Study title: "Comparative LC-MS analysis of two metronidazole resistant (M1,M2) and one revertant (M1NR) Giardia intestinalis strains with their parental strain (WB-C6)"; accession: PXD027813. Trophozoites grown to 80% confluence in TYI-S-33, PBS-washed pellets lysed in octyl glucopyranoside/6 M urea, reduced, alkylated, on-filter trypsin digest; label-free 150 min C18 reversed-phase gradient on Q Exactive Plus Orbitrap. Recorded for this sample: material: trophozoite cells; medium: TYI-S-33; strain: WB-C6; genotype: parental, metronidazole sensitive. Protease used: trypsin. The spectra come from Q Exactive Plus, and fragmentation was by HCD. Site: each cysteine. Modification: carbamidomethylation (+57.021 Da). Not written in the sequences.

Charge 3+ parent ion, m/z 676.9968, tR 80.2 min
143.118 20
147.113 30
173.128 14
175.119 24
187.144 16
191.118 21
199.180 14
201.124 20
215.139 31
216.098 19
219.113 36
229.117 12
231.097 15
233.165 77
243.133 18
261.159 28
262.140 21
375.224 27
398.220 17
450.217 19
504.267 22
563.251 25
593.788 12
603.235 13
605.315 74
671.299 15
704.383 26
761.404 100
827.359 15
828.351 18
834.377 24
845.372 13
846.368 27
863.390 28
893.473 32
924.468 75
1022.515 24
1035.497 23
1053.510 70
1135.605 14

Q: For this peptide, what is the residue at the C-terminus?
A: Lysine, symbol K.

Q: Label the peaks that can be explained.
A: 147.113 (y1 +K) | 262.140 (y2 +D) | 375.224 (y3 +L) | 504.267 (y4 +E) | 605.315 (y5 +T) | 704.383 (y6 +V) | 761.404 (y7 +G) | 924.468 (y8 +Y) | 1053.510 (y9 +E) | 261.159 (b2 +FI) | 863.390 (b8) | 1035.497 (y9-H2O) | 845.372 (b8-H2O) | 846.368 (b8-NH3) | 233.165 (a2) | 173.128 (internal-VT-CO) | 201.124 (internal-VT) | 215.139 (internal-IE-CO) | 216.098 (internal-TN) | 229.117 (internal-ID) | 231.097 (internal-TE) | 243.133 (internal-IE)

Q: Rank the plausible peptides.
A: FIDTNTNGIEYGVTELDK
How sure: high, 99%